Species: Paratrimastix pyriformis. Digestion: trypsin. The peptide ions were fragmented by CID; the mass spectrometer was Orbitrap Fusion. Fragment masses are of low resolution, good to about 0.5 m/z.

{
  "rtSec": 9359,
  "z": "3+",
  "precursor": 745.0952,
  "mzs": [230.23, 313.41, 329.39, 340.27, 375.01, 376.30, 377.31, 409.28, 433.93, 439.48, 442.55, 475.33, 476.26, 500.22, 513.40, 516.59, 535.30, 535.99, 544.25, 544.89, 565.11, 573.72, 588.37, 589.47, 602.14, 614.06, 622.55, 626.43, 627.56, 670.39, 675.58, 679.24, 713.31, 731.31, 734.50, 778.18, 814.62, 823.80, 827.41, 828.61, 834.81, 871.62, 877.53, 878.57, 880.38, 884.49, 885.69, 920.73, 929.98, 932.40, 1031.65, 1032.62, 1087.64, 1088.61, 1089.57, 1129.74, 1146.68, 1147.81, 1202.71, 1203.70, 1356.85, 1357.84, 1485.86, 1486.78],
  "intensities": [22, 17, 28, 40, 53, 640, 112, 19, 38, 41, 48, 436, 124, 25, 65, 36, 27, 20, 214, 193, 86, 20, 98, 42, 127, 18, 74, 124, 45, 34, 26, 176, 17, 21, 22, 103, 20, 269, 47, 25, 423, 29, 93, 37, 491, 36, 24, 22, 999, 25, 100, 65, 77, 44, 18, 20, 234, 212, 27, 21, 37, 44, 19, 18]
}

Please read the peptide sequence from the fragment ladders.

The neutral mass calculated from the precursor m/z 745.0952 and charge 3+ is 2232.264 Da.

Reading the y ions from the C-terminus, with water plus a proton (19.018) as the start:
y1 376.30: +357.28 = K(+229.16)
y2 475.33: +99.03 = V
y3 588.37: +113.04 = L/I
y5 877.53: +289.16 = a gap consistent with C(+57.02) + E
y7 1087.64: +210.11 = a gap consistent with L/I + P
y8 1202.71: +115.07 = D
The gap from the last y ion to the whole peptide (MH+) is 1030.56, which corresponds to a gap, not read here

b ions: N-terminus first, starting mass one proton (1.007):
b1 329.39: +328.38 = V with the terminal +229.16
b3 513.40: +184.01 = a gap consistent with A + L/I, or P + S
b4 626.43: +113.03 = L/I
b6 827.41: +200.98 = a gap consistent with N + S
b7 884.49: +57.08 = G
b8 1031.65: +147.16 = F
b9 1146.68: +115.03 = D
b11 1356.85: +210.17 = a gap consistent with L/I + P
b12 1485.86: +129.01 = E

Joining the ladders at b 1485.86 and y 588.37: 160.05 = C(+57.02)

The steps fix (tmt)-V[gap 184.01]L[gap 200.98]GFD[gap 210.17]EC(cam)LVK(tmt), where a mass stands for residues that they leave open. L stands for leucine or isoleucine, which have the same mass.

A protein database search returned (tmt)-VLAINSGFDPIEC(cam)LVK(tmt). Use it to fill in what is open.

- LA: calculated 184.121, observed 184.01
- NS: calculated 201.075, observed 200.98
- PI: calculated 210.137, observed 210.17
Its calculated mass is 2232.259 Da, and the precursor gives 2232.264.

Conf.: 99%
Fragment assignments: 376.30: y1 | 475.33: y2 | 588.37: y3 | 877.53: y5 | 439.48: y5 2+ | 1087.64: y7 | 544.25: y7 2+ | 1202.71: y8 | 602.14: y8 2+ | 675.58: y9 2+ | 329.39: b1 | 513.40: b3 | 626.43: b4 | 827.41: b6 | 884.49: b7 | 1031.65: b8 | 1146.68: b9 | 622.55: b10 2+ | 1356.85: b11 | 679.24: b11 2+ | 1485.86: b12 | 823.80: b13 2+ | 880.38: b14 2+ | 929.98: b15 2+ | 565.11: b9-H2O 2+ | 734.50: b12-H2O 2+ | 377.31: y1 iso1 | 476.26: y2 iso1 | 589.47: y3 iso1 | 627.56: b4 iso1 | 828.61: b6 iso1 | 878.57: y5 iso1 | 1032.62: b8 iso1 | 1088.61: y7 iso1 | 1147.81: b9 iso1 | 1203.70: y8 iso1 | 1486.78: b12 iso1